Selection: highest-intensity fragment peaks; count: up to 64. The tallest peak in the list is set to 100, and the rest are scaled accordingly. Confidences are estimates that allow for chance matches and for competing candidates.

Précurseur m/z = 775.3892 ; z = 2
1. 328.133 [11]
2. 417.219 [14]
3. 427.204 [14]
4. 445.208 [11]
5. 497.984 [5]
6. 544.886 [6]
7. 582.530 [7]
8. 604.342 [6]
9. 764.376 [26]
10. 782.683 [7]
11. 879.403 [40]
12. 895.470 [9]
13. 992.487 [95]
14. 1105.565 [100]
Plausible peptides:
- SGSGGVILDC[+57.0215]GTAVTR - very likely, 90%
Elemental formula: C62H108N20O24S
Calculated monoisotopic mass: 1548.7566 Da
Error: +4.7 ppm
Share of listed intensity explained: 79%
Bond coverage: 5 of 15
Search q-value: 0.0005
Order not fixed by the main ion series: S1-V6, G11-R16
Peaks accounted for: {"y6": 604.342, "y7": 764.376, "y8": 879.403, "y9": 992.487, "y10": 1105.565, "b6": 445.208}

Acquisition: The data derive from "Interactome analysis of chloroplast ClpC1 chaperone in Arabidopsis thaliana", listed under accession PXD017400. The specimen is from Arabidopsis thaliana. Conditions of this sample: material: rosette leaf, StrepTactin affinity eluate. Cleavage enzyme: trypsin. Instrument used: Q Exactive.